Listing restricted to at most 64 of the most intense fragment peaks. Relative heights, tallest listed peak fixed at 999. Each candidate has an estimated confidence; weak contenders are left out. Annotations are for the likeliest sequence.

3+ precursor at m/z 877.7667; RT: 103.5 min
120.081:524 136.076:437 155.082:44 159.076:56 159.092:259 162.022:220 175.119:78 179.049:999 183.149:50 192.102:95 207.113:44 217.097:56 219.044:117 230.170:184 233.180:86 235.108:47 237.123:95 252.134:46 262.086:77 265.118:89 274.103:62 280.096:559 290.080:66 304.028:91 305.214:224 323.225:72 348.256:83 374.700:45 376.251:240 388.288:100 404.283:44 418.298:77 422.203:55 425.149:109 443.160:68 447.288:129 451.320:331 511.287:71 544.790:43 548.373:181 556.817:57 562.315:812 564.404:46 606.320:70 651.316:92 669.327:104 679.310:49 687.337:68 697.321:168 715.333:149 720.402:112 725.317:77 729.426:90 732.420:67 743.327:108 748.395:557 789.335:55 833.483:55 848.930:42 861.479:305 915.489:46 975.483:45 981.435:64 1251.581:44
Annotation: Imm-F = 120.081; Imm-Y = 136.076; internal PG = 155.082; internal SA = 159.076; Imm-W = 159.092; y1 = 179.049; internal FS-28 = 207.113; internal FS-18 = 217.097; internal FS = 235.108; internal YT-28 = 237.123; internal PPG = 252.134; y2-18 = 262.086; internal YT = 265.118; internal SAD = 274.103; y2 = 280.096; cleaved tag = 305.214; a1 = 348.256; b1 = 376.251; y3-18 = 425.149; y3 = 443.160; b2 = 447.288; b3 = 562.315; a4 = 720.402; b4 = 748.395; a5 = 833.483; b5 = 861.479; y9 = 981.435; y11 = 1251.581
Match: (tmtpro)-AADWLFSADVNRPPGSTVYTC(cam)
Estimated confidence: 99%
Next best: n/a
Modifications: a TMTpro tag on the N-terminus and carbamidomethylation on C21
Precursor error: +0.9 ppm
Explained intensity: 65%
Cleavages seen: 10 of 20
Stretches of unproven order: F6-V10, N11-R12, P13-V18

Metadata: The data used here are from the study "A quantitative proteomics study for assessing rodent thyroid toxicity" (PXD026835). The origin of the sample is Rattus norvegicus. Experimental condition: strain: Wistar (RjHan:WI), male; material: liver; fraction: 2. Peptides were generated by digestion with trypsin. Note that the data were acquired on Q Exactive HF with HCD fragmentation.